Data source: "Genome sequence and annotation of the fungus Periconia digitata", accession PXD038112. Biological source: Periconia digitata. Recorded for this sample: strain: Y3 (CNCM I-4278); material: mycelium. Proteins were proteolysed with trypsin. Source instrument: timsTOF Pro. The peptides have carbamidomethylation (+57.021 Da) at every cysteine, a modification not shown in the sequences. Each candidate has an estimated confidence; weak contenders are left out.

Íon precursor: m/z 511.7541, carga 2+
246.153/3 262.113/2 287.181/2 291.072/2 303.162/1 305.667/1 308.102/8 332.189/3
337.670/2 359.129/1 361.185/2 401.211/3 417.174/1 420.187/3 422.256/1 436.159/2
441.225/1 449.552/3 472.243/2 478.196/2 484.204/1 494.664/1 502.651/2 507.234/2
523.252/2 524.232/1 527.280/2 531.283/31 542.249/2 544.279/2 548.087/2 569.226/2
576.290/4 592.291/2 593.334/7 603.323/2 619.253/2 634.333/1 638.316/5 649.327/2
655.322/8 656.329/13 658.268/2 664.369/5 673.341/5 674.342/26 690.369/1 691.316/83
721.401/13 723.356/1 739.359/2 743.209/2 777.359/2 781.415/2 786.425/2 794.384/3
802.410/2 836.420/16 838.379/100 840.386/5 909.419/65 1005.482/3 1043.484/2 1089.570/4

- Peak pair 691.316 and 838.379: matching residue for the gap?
  Spacing 147.063 -> phenylalanine (F), residue mass 147.068.

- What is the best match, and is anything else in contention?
  IAFCGIDAR
Confidence: very high

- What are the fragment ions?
  y(2) = 246.153, y(3) = 361.185, y(5) = 531.283, y(6) = 691.316, y(7) = 838.379, y(8) = 909.419, b(3) = 332.189, b(7) = 777.359, int. FC = 308.102, int. AFCG = 436.159

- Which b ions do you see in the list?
  b3 and b7.

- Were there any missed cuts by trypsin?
  No, none.

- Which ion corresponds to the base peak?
  The annotation at m/z 838.379 is y(7), which stands for the last 7 residues (FCGIDAR), charge 1+.

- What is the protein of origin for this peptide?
  PhoD-like phosphatase domain-containing protein (PDIGIT_LOCUS5597, A0A9W4XTS9), residues 371 to 379.